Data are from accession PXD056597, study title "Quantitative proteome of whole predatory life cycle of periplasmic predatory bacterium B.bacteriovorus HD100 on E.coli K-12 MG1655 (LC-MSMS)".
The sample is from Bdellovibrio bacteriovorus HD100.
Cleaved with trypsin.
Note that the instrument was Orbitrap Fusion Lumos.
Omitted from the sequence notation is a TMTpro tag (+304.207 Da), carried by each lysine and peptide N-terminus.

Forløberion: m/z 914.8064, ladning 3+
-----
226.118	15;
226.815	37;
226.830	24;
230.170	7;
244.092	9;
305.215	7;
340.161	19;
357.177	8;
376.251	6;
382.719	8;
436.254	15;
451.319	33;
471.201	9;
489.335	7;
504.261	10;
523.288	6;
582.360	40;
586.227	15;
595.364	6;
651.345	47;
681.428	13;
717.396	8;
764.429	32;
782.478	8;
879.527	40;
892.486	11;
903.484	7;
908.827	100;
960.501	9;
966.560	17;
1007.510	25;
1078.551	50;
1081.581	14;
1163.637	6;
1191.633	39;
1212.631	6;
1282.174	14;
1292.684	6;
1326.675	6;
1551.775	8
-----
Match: MSQIQDALPQNMDSPTVMK
Posterior probability: 99%
Next best: n/a
PTMs: only the fixed ones
Chemical formula: C104[13C]14H198N26[15N]4O37S3
Calculated monoisotopic mass: 2741.4047 Da
Precursor mass error: -2.7 ppm
Share of listed intensity explained: 67%
Bonds covered: 17 of 18
Source protein: Acriflavin resistance protein (acrF, Q6MPG6)
Position in protein: 112-130
Protein's organism: Bdellovibrio bacteriovorus
Order taken from the database: P9-Q10
Fragment annotation:
* 226.118 = internal-PQ
* 244.092 = internal-QD
* 305.215 = cleaved tag
* 340.161 = internal-PQN
* 357.177 = internal-IQD
* 436.254 = b1
* 451.319 = y1
* 471.201 = internal-PQNM
* 523.288 = b2
* 582.360 = y2
* 586.227 = internal-PQNMD
* 651.345 = b3
* 681.428 = y3
* 764.429 = b4
* 782.478 = y4
* 879.527 = y5
* 892.486 = b5
* 966.560 = y6
* 1007.510 = b6
* 1078.551 = b7
* 1081.581 = y7
* 1163.637 = a8
* 1191.633 = b8
* 1212.631 = y8
* 1326.675 = y9
* 1551.775 = y11